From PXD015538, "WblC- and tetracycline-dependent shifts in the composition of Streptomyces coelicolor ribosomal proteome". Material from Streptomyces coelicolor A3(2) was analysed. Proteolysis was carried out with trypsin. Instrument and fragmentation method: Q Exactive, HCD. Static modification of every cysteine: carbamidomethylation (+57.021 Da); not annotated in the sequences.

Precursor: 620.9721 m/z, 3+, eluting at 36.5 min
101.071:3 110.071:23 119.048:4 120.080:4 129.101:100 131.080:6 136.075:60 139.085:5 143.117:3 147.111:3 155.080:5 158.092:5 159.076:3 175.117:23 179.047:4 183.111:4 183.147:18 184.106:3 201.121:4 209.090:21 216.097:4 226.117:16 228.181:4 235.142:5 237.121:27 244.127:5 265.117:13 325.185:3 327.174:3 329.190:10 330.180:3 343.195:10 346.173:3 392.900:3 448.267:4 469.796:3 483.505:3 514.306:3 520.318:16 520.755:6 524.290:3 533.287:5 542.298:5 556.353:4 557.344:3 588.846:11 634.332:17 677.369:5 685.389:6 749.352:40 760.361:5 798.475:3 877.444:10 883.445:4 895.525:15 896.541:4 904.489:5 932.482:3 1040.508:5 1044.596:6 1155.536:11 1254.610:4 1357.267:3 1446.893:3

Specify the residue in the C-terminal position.
It is arginine (R).

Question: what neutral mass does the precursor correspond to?
First m/z − 1.00728, then × 3: 1859.894 Da.

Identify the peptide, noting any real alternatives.
DKVTYVDYKDTNMLR
Reliability: secure

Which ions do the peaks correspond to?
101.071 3 ?
110.071 23 ?
119.048 4 ?
120.080 4 ?
129.101 100 ?
131.080 6 ?
136.075 60 imm(Y)
139.085 5 ?
143.117 3 ?
147.111 3 ?
155.080 5 ?
158.092 5 y1-NH3
159.076 3 ?
175.117 23 y1
179.047 4 ?
183.111 4 ?
183.147 18 ?
184.106 3 ?
201.121 4 ?
209.090 21 ?
216.097 4 ?
226.117 16 b2-H2O
228.181 4 ?
235.142 5 ?
237.121 27 ?
244.127 5 b2
265.117 13 ?
325.185 3 b3-H2O
327.174 3 ?
329.190 10 ?
330.180 3 ?
343.195 10 b3
346.173 3 ?
392.900 3 ?
448.267 4 ?
469.796 3 ?
483.505 3 ?
514.306 3 ?
520.318 16 ?
520.755 6 y8^2+
524.290 3 ?
533.287 5 y4
542.298 5 ?
556.353 4 ?
557.344 3 ?
588.846 11 ?
634.332 17 y5
677.369 5 ?
685.389 6 ?
749.352 40 y6
760.361 5 ?
798.475 3 ?
877.444 10 y7
883.445 4 ?
895.525 15 ?
896.541 4 ?
904.489 5 ?
932.482 3 ?
1040.508 5 y8
1044.596 6 ?
1155.536 11 y9
1254.610 4 y10
1357.267 3 ?
1446.893 3 ?

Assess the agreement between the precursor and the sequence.
Expected m/z 620.9769; deviation -7.7 ppm.

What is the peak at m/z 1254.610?
The peak at m/z 1254.610 is assigned to y10, which represents the last 10 residues (VDYKDTNMLR), charge 1+.

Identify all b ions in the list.
b2 and b3.

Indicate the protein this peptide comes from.
Small ribosomal subunit protein bS18A (rpsR1, P66470), residues 19 to 33.